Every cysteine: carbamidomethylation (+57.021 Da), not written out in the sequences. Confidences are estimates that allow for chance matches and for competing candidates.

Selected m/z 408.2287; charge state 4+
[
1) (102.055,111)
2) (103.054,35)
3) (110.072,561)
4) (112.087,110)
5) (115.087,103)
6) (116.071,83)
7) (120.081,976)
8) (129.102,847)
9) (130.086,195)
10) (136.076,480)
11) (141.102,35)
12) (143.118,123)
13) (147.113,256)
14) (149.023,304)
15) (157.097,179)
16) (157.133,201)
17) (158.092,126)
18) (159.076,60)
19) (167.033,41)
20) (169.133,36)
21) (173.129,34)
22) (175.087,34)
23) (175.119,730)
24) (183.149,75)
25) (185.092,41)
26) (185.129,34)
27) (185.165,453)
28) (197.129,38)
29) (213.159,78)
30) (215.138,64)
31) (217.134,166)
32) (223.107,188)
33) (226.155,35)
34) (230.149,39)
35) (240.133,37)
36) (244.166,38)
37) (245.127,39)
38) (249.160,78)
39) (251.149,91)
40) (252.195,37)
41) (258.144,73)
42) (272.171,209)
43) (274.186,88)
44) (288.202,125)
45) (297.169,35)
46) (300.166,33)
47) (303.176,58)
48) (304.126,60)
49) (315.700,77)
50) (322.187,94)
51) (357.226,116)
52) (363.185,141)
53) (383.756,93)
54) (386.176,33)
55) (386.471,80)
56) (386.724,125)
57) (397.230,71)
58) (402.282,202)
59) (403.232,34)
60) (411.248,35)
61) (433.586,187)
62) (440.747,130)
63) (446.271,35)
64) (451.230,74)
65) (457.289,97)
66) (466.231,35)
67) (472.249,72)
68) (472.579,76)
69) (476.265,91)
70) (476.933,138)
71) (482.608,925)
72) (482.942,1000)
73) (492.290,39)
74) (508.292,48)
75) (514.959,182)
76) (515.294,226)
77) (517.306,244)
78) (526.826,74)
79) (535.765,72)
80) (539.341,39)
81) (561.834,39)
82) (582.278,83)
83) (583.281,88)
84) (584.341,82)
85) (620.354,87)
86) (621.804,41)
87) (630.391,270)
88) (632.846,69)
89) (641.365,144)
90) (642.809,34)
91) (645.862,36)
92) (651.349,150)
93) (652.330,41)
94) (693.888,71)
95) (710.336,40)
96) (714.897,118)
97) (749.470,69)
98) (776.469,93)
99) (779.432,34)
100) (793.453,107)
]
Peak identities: 112.087 [imm. R-NH3]; 120.081 [imm. F]; 157.097 [a2]; 158.092 [y1-NH3]; 175.119 [y1]; 185.092 [b2]; 272.171 [y2]; 357.226 [y8(3+)]; 383.756 [y6(2+)]; 386.176 [internal NDR]; 386.471 [y12(4+)]; 386.724 [y12(4+)+i]; 411.248 [y3-NH3]; 433.586 [y10(3+)]; 457.289 [y7(2+)]; 482.608 [y11(3+)]; 482.942 [y11(3+)+i]; 514.959 [y12(3+)]; 515.294 [y12(3+)+i]; 526.826 [y8-NH3(2+)]; 539.341 [y4-NH3]; 584.341 [y9-NH3(2+)]; 641.365 [y10-NH3(2+)]; 714.897 [y11-NH3(2+)]; 749.470 [y6-NH3]
Proposed sequence: SPFNDRFPLKRPR (prob. 99%)
Mods: none
Molecular formula: C74H116N24O18
Monoisotopic mass: 1628.8899 Da
Intensity explained: 41%
Bonds covered: 8 of 12
Protein: Pre-mRNA cleavage complex 2 protein Pcf11 (PCF11, O94913)
Protein positions: 705-717
Neutral mass: 1628.886 Da

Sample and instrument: Organism of origin: Homo sapiens. Experimental condition: strain: primary human umbilical vein endothelial cells (HUVEC); material: cells; extract: nuclear protein fraction; treatment: untreated control; method: Q Exactive, data-dependent label-free. Peptides were produced with trypsin as the protease. MS2 fragmentation method: HCD.